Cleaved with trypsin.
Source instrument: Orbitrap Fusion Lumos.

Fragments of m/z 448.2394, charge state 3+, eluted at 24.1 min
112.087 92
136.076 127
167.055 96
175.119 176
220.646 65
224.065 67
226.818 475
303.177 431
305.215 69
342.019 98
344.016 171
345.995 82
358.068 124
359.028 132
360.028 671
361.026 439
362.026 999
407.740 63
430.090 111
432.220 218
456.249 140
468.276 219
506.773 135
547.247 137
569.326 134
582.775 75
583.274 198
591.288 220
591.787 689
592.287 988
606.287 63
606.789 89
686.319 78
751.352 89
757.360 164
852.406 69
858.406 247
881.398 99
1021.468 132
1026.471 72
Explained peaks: {"112.087": "imm. R-NH3", "136.076": "imm. Y", "175.119": "y1", "303.177": "y2", "305.215": "intact tag", "432.220": "y3", "456.249": "b5++", "468.276": "b1", "547.247": "y4", "569.326": "b2", "686.319": "y5-NH3", "757.360": "y6-NH3", "858.406": "y7-NH3"}
Candidate peptides: {"(+304.21)-YTARDEQR": "very strong"}
Modifications: a TMTpro tag on the N-terminus; Chemical formula: C50[13C]7H92N16[15N]2O19; Precursor mass error: +0.2 ppm; Intensity explained: 26%; Backbone bonds with an ion: 6 of 7; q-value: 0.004; Observed mass: 1341.696 Da; Order taken from the database: A3-R4